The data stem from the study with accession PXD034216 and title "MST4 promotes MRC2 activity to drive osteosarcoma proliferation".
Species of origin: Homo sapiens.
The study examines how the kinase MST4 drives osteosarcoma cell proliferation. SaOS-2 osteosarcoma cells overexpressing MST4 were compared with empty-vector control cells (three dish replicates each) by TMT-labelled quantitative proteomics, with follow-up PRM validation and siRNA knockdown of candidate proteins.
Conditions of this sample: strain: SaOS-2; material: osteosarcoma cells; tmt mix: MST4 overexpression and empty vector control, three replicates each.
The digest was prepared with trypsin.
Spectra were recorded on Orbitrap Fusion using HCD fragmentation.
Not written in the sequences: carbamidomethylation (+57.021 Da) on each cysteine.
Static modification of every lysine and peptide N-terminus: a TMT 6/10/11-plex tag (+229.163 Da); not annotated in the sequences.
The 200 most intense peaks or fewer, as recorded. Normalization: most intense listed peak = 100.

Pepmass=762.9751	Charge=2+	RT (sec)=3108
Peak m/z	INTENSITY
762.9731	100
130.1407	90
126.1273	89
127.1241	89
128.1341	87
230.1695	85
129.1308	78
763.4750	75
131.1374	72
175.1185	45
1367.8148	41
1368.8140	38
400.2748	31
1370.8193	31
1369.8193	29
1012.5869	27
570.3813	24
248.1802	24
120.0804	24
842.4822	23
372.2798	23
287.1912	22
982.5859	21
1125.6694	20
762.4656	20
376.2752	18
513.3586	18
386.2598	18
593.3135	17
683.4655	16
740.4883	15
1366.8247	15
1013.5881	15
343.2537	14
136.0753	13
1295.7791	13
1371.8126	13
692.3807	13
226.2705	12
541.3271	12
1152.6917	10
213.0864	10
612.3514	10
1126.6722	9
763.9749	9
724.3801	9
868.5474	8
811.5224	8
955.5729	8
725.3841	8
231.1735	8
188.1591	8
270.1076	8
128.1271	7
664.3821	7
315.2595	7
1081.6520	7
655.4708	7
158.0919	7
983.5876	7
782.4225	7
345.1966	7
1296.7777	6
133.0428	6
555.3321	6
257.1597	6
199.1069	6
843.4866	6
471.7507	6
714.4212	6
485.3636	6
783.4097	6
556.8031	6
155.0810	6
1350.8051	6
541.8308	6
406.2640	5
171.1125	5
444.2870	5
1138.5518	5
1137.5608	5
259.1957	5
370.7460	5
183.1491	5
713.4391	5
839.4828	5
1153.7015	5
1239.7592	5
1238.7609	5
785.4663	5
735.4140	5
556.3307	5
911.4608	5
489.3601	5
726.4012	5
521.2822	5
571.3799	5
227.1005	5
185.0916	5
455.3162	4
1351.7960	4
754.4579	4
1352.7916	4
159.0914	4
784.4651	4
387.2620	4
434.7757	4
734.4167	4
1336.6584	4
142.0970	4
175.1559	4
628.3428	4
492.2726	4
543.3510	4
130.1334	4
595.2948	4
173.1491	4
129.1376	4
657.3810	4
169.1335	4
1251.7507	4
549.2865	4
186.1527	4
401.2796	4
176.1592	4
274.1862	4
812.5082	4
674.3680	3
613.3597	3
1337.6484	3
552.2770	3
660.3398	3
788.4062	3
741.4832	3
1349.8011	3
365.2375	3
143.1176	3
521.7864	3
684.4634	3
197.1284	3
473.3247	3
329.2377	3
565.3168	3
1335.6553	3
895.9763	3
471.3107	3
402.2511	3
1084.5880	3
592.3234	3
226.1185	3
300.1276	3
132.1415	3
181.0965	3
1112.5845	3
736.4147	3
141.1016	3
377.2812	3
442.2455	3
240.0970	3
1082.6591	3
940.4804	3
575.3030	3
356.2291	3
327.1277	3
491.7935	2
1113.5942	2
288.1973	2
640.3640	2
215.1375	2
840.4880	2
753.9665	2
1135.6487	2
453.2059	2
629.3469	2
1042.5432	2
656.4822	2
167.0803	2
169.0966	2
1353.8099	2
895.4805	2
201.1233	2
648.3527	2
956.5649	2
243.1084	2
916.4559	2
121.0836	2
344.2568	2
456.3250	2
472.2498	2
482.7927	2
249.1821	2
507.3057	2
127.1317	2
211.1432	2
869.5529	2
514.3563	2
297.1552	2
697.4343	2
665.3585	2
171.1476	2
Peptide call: GLLGIGAGNVAVVR
Confidence: high, 99%
Formula: C65[13C]4H122N19[15N]O18
Monoisotopic mass: 1523.9351 Da
Matched intensity: 60%
Backbone bonds with an ion: 13 of 13
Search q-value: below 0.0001
Protein's organism: Homo sapiens
Neutral mass: 1523.936 Da
Residues the ladder does not order: none
Assigned peaks:
- 126.1273: reporter
- 127.1241: reporter
- 127.1317: reporter
- 128.1271: reporter
- 128.1341: reporter
- 129.1308: reporter
- 129.1376: reporter
- 130.1334: reporter
- 130.1407: reporter
- 131.1374: reporter
- 132.1415: reporter iso1
- 158.0919: y1-NH3+
- 175.1185: y1+
- 230.1695: tag ion
- 231.1735: tag ion iso1
- 243.1084: AGN internal
- 257.1597: y2-NH3+
- 259.1957: a1+
- 274.1862: y2+
- 287.1912: b1+
- 288.1973: b1+ iso1
- 300.1276: GAGN internal
- 356.2291: y3-NH3+
- 372.2798: a2+
- 400.2748: b2+
- 401.2796: b2+ iso1
- 444.2870: y4+
- 485.3636: a3+
- 513.3586: b3+
- 570.3813: b4+
- 571.3799: b4+ iso1
- 655.4708: a5+
- 683.4655: b5+
- 684.4634: b5+ iso1
- 714.4212: y7+
- 740.4883: b6+
- 753.9665: precursor-H2O++
- 754.4579: precursor-NH3++
- 762.9731: precursor++
- 763.4750: precursor++ iso1
- 763.9749: precursor++ iso2
- 785.4663: y8+
- 811.5224: b7+
- 842.4822: y9+
- 843.4866: y9+ iso1
- 868.5474: b8+
- 869.5529: b8+ iso1
- 955.5729: y10+
- 982.5859: b9+
- 983.5876: b9+ iso1
- 1012.5869: y11+
- 1013.5881: y11+ iso1
- 1081.6520: b10+
- 1082.6591: b10+ iso1
- 1125.6694: y12+
- 1126.6722: y12+ iso1
- 1135.6487: b11-NH3+
- 1152.6917: b11+
- 1153.7015: b11+ iso1
- 1238.7609: y13+
- 1239.7592: y13+ iso1
- 1251.7507: b12+